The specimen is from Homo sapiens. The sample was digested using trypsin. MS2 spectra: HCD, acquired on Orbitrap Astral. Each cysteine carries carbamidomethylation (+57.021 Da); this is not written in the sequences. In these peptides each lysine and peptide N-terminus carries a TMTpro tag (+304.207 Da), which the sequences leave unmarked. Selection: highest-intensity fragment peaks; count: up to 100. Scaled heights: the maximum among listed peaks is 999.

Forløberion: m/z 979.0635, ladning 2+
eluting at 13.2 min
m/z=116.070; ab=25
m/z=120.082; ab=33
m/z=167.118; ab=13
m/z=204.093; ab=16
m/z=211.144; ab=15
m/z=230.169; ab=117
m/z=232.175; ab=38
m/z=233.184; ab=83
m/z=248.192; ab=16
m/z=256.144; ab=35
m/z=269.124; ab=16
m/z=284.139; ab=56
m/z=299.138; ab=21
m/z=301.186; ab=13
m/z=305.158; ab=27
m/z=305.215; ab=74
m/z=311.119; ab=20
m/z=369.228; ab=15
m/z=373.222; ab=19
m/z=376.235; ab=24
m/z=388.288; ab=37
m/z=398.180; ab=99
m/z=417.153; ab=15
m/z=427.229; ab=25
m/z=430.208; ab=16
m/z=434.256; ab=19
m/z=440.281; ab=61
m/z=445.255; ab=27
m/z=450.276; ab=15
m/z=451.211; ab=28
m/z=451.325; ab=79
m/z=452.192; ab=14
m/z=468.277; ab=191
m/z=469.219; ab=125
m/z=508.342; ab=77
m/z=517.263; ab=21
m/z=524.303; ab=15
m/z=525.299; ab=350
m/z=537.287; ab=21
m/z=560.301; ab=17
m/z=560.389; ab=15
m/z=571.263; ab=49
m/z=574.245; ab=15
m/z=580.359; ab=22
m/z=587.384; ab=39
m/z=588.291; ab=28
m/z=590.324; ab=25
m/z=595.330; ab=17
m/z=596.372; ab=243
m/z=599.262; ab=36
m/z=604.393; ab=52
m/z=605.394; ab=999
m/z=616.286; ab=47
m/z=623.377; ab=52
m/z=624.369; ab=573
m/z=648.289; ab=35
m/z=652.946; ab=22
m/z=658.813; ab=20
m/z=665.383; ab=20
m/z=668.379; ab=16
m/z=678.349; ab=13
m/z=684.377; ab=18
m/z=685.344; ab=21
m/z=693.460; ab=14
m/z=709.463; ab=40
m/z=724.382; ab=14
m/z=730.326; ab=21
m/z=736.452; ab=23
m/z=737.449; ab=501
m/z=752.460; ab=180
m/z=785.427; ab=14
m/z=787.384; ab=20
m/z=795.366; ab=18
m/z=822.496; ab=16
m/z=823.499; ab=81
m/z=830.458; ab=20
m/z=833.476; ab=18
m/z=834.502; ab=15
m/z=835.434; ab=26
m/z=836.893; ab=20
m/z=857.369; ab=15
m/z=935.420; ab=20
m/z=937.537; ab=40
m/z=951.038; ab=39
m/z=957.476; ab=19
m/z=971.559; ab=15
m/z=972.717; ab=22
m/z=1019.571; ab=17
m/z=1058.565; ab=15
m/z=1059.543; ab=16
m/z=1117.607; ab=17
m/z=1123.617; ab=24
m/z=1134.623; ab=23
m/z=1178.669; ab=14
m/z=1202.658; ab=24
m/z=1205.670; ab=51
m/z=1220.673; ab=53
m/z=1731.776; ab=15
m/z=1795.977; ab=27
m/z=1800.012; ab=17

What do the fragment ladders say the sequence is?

The precursor has m/z 979.0635 and charge 2+, which gives a neutral mass of 1956.112 Da.

y-ion ladder, read starting at the C-terminus, from H2O plus a proton (19.018):
y1 451.325: +432.307 = K(+304.21)
y2 508.342: +57.017 = G
y3 605.394: +97.052 = P
y4 752.460: +147.066 = F
y5 823.499: +71.039 = A
y6 937.537: +114.038 = N
y7 1123.617: +186.080 = W
y8 1220.673: +97.056 = P
Taking the last y ion from MH+ leaves 736.45 = an unread stretch

b series, reading in from the N-terminus, initial value a proton (1.007):
b1 468.277: +467.270 = Y with the terminal +304.21
b2 525.299: +57.022 = G
b3 624.369: +99.070 = V
b4 737.449: +113.080 = L/I
b5 834.502: +97.053 = P
b7 1134.623: +300.121 = possibly H + Y, or N + W
b8 1205.670: +71.047 = A

For the matched peptide, YGVLPWNAFPGK, the calculated mass is 1956.112 Da. The mass differences alone cannot distinguish L from I.

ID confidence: near certain, 99%
Matched peaks:
120.082	immonium F
211.144	LP internal
256.144	PW-CO internal
284.139	PW internal
305.215	intact tag
398.180	PWN internal
430.208	NAFP internal
440.281	a(1)
451.325	y(1)
468.277	b(1)
469.219	PWNA internal
508.342	y(2)
525.299	b(2)
587.384	y(3)-H2O
596.372	a(3)
605.394	y(3)
616.286	PWNAF internal
624.369	b(3)
737.449	b(4)
752.460	y(4)
823.499	y(5)
834.502	b(5)
937.537	y(6)
1117.607	b(7)-NH3
1123.617	y(7)
1134.623	b(7)
1205.670	b(8)
1220.673	y(8)